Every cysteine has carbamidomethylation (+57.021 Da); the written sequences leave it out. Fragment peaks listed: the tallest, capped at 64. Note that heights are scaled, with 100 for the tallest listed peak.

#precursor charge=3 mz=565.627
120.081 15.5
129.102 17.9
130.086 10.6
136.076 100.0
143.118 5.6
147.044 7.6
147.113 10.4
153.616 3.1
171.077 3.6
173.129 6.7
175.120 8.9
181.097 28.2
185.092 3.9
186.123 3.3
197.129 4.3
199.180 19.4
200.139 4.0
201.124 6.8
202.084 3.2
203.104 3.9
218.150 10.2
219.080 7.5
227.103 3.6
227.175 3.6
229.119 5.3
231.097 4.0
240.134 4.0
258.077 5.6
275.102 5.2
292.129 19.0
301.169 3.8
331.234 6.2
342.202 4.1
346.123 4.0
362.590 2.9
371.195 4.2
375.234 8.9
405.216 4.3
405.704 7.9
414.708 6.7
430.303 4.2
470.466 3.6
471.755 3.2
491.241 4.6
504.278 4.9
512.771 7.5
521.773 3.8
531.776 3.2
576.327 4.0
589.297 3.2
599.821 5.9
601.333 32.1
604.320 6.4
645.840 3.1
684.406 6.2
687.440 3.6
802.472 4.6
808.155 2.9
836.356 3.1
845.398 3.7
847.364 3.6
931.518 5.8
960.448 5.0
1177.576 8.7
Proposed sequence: YQLIDMEDEKVLAK
Reliability: 0.99
Formula: C75H123N17O25S | Explained intensity: 45% | Measured neutral mass: 1693.859 Da | Order not fixed by the main ion series: Y1-Q2, E9-K10
Ion assignments:
ion	m/z
y1-H2O+	129.102
y1-NH3+	130.086
Y immonium	136.076
y1+	147.113
y2-H2O+	200.139
y2-NH3+	201.124
y2+	218.150
b2-NH3+	275.102
b2+	292.129
y3+	331.234
internal-LID	342.202
b3+	405.216
y4+	430.303
y9++	531.776
y10++	589.297
y11++	645.840
y6+	687.440
y7+	802.472
y8+	931.518
y10+	1177.576

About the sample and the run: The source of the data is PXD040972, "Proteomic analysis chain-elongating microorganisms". The sample: organism: Clostridium kluyveri-dominated enrichment culture; material: cell pellet; medium: mineral medium. Protease used: trypsin. Instrument and fragmentation method: Q Exactive, HCD.